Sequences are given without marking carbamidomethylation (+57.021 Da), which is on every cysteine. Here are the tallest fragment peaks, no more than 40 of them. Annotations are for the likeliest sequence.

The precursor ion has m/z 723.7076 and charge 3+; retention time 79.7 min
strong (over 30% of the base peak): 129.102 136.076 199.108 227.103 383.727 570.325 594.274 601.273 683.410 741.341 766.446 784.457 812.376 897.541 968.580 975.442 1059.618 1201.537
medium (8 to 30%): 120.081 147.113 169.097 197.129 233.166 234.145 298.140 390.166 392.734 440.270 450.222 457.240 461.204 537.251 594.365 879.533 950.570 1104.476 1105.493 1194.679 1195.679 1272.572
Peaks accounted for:
129.102 y1-H2O
1201.537 y11
784.457 b8
741.341 y7
766.446 b8-H2O
227.103 int PE
975.442 y9
594.274 y6
812.376 y8
136.076 immonium Y
968.580 b10
897.541 b9
683.410 b7
383.727 b8-H2O 2+
199.108 int PE-CO
570.325 b6
601.273 y11 2+
390.166 int PEY
234.145 y2
120.081 immonium F
1104.476 y10
879.533 b9-H2O
392.734 b8 2+
440.270 b9-H2O 2+
450.222 y4
457.240 b5
461.204 int APEY
537.251 y5
1272.572 y12
147.113 y1
950.570 b10-H2O
1195.679 b12 13C
1194.679 b12
169.097 b2-NH3
298.140 b3-NH3
Rank 1: KGEAALLTIAPEYAFGSSESK
Match confidence: 99%
Next best: none in contention
Mods: none
Elemental formula: C97H153N23O33
Calculated monoisotopic mass: 2168.1001 Da
Bonds covered: 15 of 20
Precursor neutral mass: 2168.101 Da
Residues whose order the peaks leave open: K1-A5, S18-E19

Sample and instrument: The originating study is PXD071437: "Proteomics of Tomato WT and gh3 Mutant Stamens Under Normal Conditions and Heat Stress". Organism of origin: Solanum lycopersicum. Sample conditions: strain: Micro-Tom; material: stamens from 10 mm floral buds. The protease used was trypsin. Instrument for these spectra: Q Exactive.